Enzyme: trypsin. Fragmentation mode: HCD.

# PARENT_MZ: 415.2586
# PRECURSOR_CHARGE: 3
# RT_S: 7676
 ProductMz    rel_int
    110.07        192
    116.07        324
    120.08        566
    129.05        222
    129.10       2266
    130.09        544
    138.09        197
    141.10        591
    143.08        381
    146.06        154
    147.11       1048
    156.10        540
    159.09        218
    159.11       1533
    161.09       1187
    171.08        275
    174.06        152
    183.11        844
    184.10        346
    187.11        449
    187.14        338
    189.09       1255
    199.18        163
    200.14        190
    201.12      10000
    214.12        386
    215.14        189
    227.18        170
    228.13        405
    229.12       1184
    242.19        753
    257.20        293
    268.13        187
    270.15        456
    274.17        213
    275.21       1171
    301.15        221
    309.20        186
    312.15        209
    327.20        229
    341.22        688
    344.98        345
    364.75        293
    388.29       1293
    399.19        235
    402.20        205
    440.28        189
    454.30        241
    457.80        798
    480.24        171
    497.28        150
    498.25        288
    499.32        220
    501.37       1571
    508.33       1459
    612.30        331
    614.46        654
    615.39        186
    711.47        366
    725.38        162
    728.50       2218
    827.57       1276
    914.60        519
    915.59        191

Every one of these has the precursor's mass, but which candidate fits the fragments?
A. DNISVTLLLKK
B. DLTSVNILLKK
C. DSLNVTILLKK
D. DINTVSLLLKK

Choice B, DLTSVNILLKK. Matched b and y ions: 5 for A, 12 for B, 5 for C and 7 for D.

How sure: 99%
Ions assigned:
- y1, 147.11
- y2, 275.21
- y3, 388.29
- y4, 501.37
- y5, 614.46
- y6, 728.50
- y6++, 364.75
- y7, 827.57
- y8, 914.60
- y8++, 457.80
- y9++, 508.33
- b2, 229.12
- y1-H2O, 129.10
- y1-NH3, 130.09
- y2-H2O, 257.20
- y6-NH3, 711.47
- y9-H2O++, 499.32
- b3-H2O, 312.15
- b4-H2O, 399.19
- b5-H2O, 498.25
- b6-H2O, 612.30
- b7-H2O, 725.38
- a2, 201.12
- internal-SV-CO, 159.11
- internal-TS-CO, 161.09
- internal-TS-H2O, 171.08
- internal-SV, 187.11
- internal-LT-CO, 187.14
- internal-TS, 189.09
- internal-IL-CO, 199.18
- internal-NI-CO, 200.14
- internal-VN, 214.12
- internal-LT, 215.14
- internal-IL, 227.18
- internal-NI, 228.13
- internal-LK, 242.19
- internal-SVN, 301.15
- internal-VNI, 327.20
- internal-NIL, 341.22
- internal-TSVN, 402.20
- internal-VNIL, 440.28
- internal-NILL, 454.30